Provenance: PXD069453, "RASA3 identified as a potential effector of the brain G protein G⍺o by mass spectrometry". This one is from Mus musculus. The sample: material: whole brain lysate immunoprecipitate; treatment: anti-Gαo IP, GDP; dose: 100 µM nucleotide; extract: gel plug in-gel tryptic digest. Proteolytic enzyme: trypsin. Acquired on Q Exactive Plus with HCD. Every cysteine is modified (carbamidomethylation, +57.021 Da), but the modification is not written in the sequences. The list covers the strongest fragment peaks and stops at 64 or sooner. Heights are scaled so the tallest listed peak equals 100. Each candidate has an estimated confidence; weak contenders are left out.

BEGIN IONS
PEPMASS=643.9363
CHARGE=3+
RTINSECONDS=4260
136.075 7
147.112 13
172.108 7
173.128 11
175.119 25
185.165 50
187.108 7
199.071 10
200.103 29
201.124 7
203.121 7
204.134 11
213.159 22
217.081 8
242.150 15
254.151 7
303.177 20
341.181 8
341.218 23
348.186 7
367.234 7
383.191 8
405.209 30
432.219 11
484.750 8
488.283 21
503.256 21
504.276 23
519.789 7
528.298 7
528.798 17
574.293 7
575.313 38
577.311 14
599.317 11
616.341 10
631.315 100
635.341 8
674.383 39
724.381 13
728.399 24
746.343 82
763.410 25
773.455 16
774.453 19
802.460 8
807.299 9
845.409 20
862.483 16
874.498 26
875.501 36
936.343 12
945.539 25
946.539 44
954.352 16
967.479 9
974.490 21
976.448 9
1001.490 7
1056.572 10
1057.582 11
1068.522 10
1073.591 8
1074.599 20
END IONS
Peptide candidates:
1. MAGTM(+15.99)ETSEMVN(+0.98)GAAEQR: 65%
2. M(+15.99)AGTMETSEMVN(+0.98)GAAEQR: 35%
Too few site-determining ions to place the modification firmly.
Protein match: Spectrin beta chain, non-erythrocytic 1 (Sptbn1, Q62261)
Ions assigned for the leading candidate:
  175.119 y1+
  200.103 internal GAA
  303.177 y2+
  432.219 y3+
  503.256 y4+
  574.293 y5+
  631.315 y6+
  746.343 y7+
  807.299 b8-H2O+
  845.409 y8+
  936.343 b9-H2O+
  954.352 b9+
  976.448 y9+